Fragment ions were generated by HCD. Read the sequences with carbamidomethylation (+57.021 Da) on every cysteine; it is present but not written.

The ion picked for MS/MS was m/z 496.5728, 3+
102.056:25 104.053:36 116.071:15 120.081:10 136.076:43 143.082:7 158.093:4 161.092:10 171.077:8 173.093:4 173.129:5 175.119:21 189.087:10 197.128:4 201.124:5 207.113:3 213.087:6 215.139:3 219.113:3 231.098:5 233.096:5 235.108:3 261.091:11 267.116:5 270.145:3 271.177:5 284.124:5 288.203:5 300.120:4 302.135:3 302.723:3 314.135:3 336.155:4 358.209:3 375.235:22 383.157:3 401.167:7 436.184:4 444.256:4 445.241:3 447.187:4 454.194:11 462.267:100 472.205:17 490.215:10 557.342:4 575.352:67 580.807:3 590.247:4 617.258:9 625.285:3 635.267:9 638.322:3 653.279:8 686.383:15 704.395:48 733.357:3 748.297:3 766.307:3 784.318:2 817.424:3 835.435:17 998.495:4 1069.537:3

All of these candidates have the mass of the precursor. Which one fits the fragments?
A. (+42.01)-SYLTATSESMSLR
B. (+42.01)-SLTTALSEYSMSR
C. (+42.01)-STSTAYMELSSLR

C ((+42.01)-STSTAYMELSSLR).

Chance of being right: 99%
Peaks accounted for: y1 +R 175.119; y2 +L 288.203; y3 +S 375.235; y4 +S 462.267; y5 +L 575.352; y6 +E 704.395; y7 +M 835.435; y8 +Y 998.495; y9 +A 1069.537; b2 +(+42.01)-ST 231.098; b5 +STA 490.215; b6 +Y 653.279; b7 +M 784.318; y1-NH3 158.093; y2-NH3 271.177; y3-NH3 358.209; y4-H2O 444.256; y4-NH3 445.241; y5-H2O 557.342; y6-H2O 686.383; y7-H2O 817.424; b2-H2O 213.087; b3-H2O 300.120; b4-H2O 401.167; b5-H2O 472.205; b6-H2O 635.267; b7-H2O 766.307; a1 102.056; a6 625.285; int(TS-CO) 161.092; int(TS-H2O) 171.077; int(TA) 173.093; int(LS-CO) 173.129; int(TS) 189.087; int(LS) 201.124; int(AY-CO) 207.113; int(ME-CO) 233.096; int(AY) 235.108; int(ME) 261.091; int(TAY) 336.155; immonium M 104.053; immonium Y 136.076